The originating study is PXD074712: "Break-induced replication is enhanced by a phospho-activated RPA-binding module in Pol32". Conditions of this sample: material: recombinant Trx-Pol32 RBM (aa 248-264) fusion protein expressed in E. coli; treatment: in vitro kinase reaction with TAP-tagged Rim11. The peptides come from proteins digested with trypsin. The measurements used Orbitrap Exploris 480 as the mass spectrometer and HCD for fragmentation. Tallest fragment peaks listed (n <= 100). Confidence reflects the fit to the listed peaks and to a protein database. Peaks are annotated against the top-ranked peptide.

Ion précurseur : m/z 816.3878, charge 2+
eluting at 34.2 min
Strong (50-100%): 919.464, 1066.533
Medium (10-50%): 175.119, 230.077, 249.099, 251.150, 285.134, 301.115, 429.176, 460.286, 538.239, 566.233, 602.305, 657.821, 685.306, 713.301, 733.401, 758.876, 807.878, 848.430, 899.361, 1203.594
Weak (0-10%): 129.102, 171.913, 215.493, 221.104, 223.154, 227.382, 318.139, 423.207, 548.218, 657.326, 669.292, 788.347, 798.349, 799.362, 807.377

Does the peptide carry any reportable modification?
Yes, it is modified: carbamidomethylation on C10.

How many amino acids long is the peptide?
Number of residues: 15.

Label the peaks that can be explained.
1066.533 is y9, 919.464 is y8, 1203.594 is y10, 602.305 is y10++, 733.401 is y6, 566.233 is b6, 230.077 is b3, 175.119 is y1, 848.430 is y7, 807.878 is precursor-NH3++, 301.115 is b4, 758.876 is y14++, 713.301 is b7, 685.306 is a7, 538.239 is a6, 899.361 is b9, 460.286 is y4, 285.134 is internal HF, 657.821 is y11-NH3++, 429.176 is b5, 807.377 is precursor-H2O++, 657.326 is y11-H2O++, 548.218 is b6-H2O

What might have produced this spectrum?
DGGAQHFADC(cam)ITAIR (prob. 90%)

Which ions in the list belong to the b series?
b3, b4, b5, b6, b7 and b9.

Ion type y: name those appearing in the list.
y1, y4, y6, y7, y8, y9, y10 and y14.